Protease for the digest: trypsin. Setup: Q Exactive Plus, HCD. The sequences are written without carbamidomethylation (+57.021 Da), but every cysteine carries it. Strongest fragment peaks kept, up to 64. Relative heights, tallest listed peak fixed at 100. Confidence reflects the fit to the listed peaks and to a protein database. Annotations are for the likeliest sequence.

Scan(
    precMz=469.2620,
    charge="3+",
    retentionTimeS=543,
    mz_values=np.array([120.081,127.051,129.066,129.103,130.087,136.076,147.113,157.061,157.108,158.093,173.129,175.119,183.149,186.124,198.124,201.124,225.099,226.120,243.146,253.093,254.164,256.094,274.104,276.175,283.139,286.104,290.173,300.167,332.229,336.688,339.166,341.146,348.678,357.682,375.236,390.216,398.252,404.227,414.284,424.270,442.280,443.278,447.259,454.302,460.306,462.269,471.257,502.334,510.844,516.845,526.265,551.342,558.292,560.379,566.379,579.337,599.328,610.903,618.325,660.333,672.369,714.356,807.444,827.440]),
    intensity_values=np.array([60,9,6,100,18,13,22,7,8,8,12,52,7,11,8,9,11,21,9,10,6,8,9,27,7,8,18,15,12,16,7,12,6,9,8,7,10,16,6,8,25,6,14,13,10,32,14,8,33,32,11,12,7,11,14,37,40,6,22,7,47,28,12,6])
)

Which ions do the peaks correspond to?
175.119 (y1 +R) | 375.236 (y3 +LS) | 462.269 (y4 +S) | 599.328 (y5 +H) | 300.167 (y5 2+) | 714.356 (y6 +D) | 357.682 (y6 2+) | 827.440 (y7 +I) | 442.280 (b4) | 579.337 (b5 +H) | 290.173 (b5 2+) | 807.444 (b7 +ID) | 404.227 (b7 2+) | 157.108 (y1-H2O) | 158.093 (y1-NH3) | 348.678 (y6-H2O 2+) | 424.270 (b4-H2O) | 414.284 (a4) | 551.342 (a5)

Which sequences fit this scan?
RALTHIDHSLSR
Estimated confidence: confident, 99%
Also possible: none in contention

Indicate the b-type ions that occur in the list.
b4, b5 and b7.

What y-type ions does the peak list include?
y1, y3, y4, y5, y6 and y7.

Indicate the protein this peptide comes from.
Methionine--tRNA ligase, cytoplasmic (MARS1, P56192), residues 119 to 130.